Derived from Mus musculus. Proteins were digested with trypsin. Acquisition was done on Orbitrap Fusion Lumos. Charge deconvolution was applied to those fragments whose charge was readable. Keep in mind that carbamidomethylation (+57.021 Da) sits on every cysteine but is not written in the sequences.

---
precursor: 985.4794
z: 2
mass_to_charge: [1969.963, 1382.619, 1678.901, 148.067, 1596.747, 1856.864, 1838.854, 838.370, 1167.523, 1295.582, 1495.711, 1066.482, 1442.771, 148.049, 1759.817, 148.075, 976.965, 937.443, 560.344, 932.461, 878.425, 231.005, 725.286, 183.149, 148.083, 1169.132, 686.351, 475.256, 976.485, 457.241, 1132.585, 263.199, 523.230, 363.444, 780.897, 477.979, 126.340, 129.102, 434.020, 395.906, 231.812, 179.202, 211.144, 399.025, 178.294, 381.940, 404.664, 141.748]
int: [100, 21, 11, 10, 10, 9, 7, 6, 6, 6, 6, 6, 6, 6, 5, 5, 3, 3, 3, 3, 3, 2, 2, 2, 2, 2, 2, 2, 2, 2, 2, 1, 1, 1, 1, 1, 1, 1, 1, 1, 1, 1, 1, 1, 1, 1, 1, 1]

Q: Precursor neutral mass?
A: From (m/z − 1.00728) × 2 we get 1968.944 Da.

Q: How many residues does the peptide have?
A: A total of 17 residues.

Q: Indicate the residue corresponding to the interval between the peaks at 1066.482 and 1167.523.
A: The peaks are 101.041 apart, matching threonine (T) with residue mass 101.048.

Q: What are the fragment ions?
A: y12 1382.619, y14 1596.747, y16 1856.864, y16-H2O 1838.854, y7 838.370, y10 1167.523, y11 1295.582, y13 1495.711, y9 1066.482, y15 1759.817, prec-NH3 2+ 976.965, y8 937.443, y6 725.286, a2 183.149, b4 475.256, prec-H2O 2+ 976.485, b4-H2O 457.241, b10 1132.585, y4 523.230, b2 211.144

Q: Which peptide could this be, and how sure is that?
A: IPYTLSQTEVISDCSTR
Estimated confidence: near certain
Lower-ranked matches: -

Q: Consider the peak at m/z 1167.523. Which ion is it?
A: You are looking at y10 at m/z 1167.523, which corresponds to the last 10 residues (TEVISDCSTR), charge 1+.

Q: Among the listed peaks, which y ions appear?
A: y4, y6, y7, y8, y9, y10, y11, y12, y13, y14, y15 and y16.